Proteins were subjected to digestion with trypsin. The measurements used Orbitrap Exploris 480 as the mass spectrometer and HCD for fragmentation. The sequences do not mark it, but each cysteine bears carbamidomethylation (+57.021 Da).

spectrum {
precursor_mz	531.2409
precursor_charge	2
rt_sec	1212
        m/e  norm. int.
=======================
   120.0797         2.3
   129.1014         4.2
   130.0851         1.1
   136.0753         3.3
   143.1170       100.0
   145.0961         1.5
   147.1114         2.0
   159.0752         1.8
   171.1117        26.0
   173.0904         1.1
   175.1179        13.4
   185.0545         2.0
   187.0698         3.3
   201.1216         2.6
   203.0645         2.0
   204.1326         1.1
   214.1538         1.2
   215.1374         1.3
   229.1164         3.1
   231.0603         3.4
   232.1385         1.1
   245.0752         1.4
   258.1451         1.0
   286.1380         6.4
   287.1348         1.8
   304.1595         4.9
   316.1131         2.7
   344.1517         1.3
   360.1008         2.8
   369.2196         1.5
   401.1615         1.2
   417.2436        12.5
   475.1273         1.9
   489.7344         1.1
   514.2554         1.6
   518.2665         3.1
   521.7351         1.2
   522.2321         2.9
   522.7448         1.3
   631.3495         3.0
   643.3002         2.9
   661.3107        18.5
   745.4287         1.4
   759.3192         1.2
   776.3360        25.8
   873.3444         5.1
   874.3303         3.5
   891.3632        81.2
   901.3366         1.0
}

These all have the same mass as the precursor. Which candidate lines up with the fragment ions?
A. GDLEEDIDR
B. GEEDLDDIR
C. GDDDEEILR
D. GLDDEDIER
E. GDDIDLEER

It's D: GLDDEDIER. The b and y ions that match come to 4 for A, 5 for B, 1 for C, 9 for D and 4 for E.

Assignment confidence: 99%
Identified fragments: 143.1170 -> a2 | 891.3632 -> y7 | 171.1117 -> b2 | 776.3360 -> y6 | 661.3107 -> y5 | 175.1179 -> y1 | 417.2436 -> y3 | 286.1380 -> b3 | 873.3444 -> y7-H2O | 304.1595 -> y2 | 874.3303 -> y7-NH3 | 231.0603 -> int(DD) | 229.1164 -> int(LD) | 643.3002 -> y5-H2O | 522.2321 -> precursor-H2O++ | 360.1008 -> int(DDE) | 201.1216 -> int(LD-CO) | 203.0645 -> int(DD-CO) | 475.1273 -> int(DDED) | 287.1348 -> y2-NH3 | 514.2554 -> y4-H2O | 245.0752 -> int(DE) | 401.1615 -> b4 | 258.1451 -> a3